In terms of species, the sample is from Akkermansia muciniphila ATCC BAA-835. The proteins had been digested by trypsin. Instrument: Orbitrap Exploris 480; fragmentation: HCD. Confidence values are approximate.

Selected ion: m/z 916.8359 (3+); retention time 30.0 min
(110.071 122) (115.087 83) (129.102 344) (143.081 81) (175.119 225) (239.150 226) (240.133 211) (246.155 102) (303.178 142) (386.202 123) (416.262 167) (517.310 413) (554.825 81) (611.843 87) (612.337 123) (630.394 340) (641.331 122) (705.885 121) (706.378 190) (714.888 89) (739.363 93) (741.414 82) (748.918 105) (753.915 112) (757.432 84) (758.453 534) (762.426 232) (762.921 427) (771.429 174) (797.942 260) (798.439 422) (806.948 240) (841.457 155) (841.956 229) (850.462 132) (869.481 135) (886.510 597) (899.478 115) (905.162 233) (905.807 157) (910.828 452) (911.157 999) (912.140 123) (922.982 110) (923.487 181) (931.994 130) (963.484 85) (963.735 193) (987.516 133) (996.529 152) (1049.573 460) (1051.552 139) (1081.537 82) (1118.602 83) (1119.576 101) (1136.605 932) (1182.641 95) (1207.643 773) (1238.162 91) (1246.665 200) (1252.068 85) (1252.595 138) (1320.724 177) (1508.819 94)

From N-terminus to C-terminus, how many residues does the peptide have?
It contains 23 residues.

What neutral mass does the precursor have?
With 1.00728 as the proton mass, (m/z − 1.00728) × 3 = 2747.486 Da.

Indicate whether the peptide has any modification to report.
Negative.

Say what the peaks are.
  175.119 y1
  303.178 y2
  416.262 y3
  517.310 y4
  630.394 y5
  758.453 y6
  886.510 y7
  1049.573 y8
  1136.605 y9
  1207.643 y10
  1320.724 y11
  1508.819 y13
  1246.665 y21++
  386.202 b3
  714.888 b12++
  771.429 b13++
  806.948 b14++
  850.462 b15++
  931.994 b16++
  869.481 y7-NH3
  1118.602 y9-H2O
  1119.576 y9-NH3
  1238.162 y21-NH3++
  239.150 b2-H2O
  240.133 b2-NH3
  739.363 b6-NH3
  554.825 b9-NH3++
  611.843 b10-H2O++
  612.337 b10-NH3++
  705.885 b12-H2O++
  706.378 b12-NH3++
  762.426 b13-H2O++
  762.921 b13-NH3++
  797.942 b14-H2O++
  798.439 b14-NH3++
  841.457 b15-H2O++
  841.956 b15-NH3++
  922.982 b16-H2O++
  923.487 b16-NH3++
  987.516 b17-NH3++
  910.828 prec-H2O+++
  911.157 prec-NH3+++

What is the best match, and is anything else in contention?
#1 QKEQELKKLDSTLASYQQLTLQR: 99%

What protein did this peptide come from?
Cell division protein FtsA (Amuc_1101, B2UR42), residues 407 to 429.

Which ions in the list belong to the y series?
y1, y2, y3, y4, y5, y6, y7, y8, y9, y10, y11, y13 and y21.

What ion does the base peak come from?
The ion prec-NH3+++ gives the peak at m/z 911.157; it corresponds to the whole peptide after loss of ammonia.